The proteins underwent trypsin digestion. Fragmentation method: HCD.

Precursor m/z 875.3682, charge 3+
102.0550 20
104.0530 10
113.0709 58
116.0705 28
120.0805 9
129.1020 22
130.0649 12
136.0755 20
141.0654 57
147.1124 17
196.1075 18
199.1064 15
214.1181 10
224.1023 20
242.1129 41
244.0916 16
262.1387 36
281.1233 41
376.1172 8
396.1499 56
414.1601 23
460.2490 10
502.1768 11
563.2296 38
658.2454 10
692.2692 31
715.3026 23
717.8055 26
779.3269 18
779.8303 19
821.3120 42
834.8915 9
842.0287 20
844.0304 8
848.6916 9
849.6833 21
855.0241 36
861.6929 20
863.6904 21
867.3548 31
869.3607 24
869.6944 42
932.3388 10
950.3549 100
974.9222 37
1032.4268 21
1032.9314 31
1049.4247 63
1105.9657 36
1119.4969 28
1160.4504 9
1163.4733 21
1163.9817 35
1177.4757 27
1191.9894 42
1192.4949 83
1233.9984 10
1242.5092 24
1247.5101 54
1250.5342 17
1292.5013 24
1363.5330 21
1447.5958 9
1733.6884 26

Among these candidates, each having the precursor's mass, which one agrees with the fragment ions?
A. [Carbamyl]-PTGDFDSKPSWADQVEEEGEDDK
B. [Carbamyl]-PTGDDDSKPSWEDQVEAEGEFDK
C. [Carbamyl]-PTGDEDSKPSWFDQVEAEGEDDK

Candidate A. Series b and y, matched ions: 22 for A, 9 for B and 12 for C.

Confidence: confident
Marked peaks: imm(E) at 102.06 | a(1) at 113.07 | imm(F) at 120.08 | y(1)-H2O at 129.10 | b(1) at 141.07 | y(1) at 147.11 | a(2) at 214.12 | b(2)-H2O at 224.10 | b(2) at 242.11 | internal DQ at 244.09 | y(2) at 262.14 | b(3)-H2O at 281.12 | b(4)-H2O at 396.15 | b(4) at 414.16 | y(5) at 563.23 | b(6)-H2O at 658.25 | y(6) at 692.27 | b(13)-H2O 2+ at 715.30 | b(14)-H2O 2+ at 779.33 | b(14)-NH3 2+ at 779.83 | y(7) at 821.31 | y(15) 2+ at 867.35 | p-H2O 3+ at 869.36 | p-NH3 3+ at 869.69 | y(8)-H2O at 932.34 | y(8) at 950.35 | y(17) 2+ at 974.92 | y(18) 2+ at 1032.43 | y(18) 2+ iso1 at 1032.93 | y(9) at 1049.42 | y(19) 2+ at 1105.97 | y(10)-NH3 at 1160.45 | y(20) 2+ at 1163.47 | y(20) 2+ iso1 at 1163.98 | y(10) at 1177.48 | y(21) 2+ at 1191.99 | y(21) 2+ iso1 at 1192.49 | y(22)-NH3 2+ at 1234.00 | y(22) 2+ at 1242.51 | y(11) at 1292.50 | y(12) at 1363.53 | b(13) at 1447.60 | y(15) at 1733.69